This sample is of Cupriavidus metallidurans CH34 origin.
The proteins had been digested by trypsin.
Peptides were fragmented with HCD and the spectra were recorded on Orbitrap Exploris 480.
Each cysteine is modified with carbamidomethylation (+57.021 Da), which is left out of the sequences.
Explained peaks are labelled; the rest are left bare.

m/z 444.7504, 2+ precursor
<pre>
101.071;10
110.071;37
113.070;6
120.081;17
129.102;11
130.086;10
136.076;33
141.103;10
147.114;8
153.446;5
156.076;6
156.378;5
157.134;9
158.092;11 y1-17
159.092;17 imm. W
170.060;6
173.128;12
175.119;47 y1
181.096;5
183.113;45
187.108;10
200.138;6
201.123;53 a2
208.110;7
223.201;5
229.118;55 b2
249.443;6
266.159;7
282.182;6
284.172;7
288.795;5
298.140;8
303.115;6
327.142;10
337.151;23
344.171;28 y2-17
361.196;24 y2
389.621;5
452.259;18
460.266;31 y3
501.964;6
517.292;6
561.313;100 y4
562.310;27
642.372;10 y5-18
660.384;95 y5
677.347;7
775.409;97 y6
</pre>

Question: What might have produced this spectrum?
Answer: LDVTVWR [confident, 99%]